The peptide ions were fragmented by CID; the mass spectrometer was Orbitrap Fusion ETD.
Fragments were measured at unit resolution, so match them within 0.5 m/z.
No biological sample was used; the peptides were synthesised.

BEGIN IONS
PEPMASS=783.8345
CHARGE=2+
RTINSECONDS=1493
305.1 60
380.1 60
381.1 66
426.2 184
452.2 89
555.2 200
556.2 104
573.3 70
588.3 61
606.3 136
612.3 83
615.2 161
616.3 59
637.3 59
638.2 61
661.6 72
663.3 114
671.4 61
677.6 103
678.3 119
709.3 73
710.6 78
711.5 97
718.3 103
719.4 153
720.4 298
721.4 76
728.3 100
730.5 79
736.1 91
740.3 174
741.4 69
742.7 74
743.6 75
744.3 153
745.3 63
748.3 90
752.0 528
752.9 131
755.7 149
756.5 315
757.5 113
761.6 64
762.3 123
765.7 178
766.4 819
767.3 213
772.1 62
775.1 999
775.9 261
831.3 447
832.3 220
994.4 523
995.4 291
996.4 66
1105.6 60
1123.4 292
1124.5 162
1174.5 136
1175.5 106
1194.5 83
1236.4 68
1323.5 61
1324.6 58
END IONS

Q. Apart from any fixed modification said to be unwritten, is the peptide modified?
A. Yes, it carries oxidation on M10.

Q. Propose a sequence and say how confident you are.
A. ENSLEYSEYM[Oxidation]TGK
ID confidence: confident

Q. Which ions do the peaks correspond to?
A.
mz,ion
305.1,y3
452.2,y4
615.2,y5
744.3,y6
831.3,y7
994.4,y8
1123.4,y9
1236.4,y10
1323.5,y11
719.4,y12 2+
573.3,b5
1105.6,y9-H2O
426.2,b4-H2O
555.2,b5-H2O
718.3,b6-H2O
775.1,precursor-H2O 2+
616.3,y5 13C
745.3,y6 13C
832.3,y7 13C
995.4,y8 13C
1124.5,y9 13C
1324.6,y11 13C

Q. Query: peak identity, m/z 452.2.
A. m/z 452.2 is assigned as y4, that is, the last 4 residues (MTGK), charge 1+.

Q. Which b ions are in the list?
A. b5.